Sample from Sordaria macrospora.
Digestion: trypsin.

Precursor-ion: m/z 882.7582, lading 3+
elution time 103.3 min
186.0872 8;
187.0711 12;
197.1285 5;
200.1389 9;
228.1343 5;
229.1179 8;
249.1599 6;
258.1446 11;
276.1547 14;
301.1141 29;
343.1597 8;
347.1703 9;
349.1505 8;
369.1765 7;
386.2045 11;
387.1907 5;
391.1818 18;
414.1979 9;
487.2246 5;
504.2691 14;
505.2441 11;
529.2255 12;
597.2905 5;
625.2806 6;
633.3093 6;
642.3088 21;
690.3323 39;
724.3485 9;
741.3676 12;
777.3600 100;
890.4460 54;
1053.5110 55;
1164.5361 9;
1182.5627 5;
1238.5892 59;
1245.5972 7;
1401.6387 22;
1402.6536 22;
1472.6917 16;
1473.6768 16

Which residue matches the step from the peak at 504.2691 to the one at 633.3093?
The match is glutamate (E): gap 129.0402, residue mass 129.0426.

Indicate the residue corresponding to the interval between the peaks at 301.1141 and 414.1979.
Peak-to-peak difference 113.0838; matches leucine or isoleucine (L/I), residue mass 113.0841.

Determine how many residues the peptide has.
24 residues long.

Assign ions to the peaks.
276.15: y2
391.18: y3
504.27: y4
633.31: y5
690.33: y6
777.36: y7
890.45: y8
1053.51: y9
1238.59: y11
1472.69: y13
187.07: b2
301.11: b3
414.20: b4
529.23: b5
642.31: b6
258.14: y2-H2O
1164.54: y10-NH3
625.28: b6-NH3
724.35: b7-NH3
386.20: a4
186.09: int(GQ)
200.14: int(NI-CO)
228.13: int(NI)
229.12: int(ID)
343.16: int(NID)
347.17: int(AFQ)
349.15: int(YGQ)

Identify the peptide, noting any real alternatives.
GENIDIVSAFQAYGQYISGEIDEK
Posterior probability: 99%

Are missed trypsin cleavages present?
The peptide contains none.

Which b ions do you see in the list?
b2, b3, b4, b5 and b6.

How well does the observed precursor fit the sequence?
Calc. m/z 882.7572, error +1.2 ppm.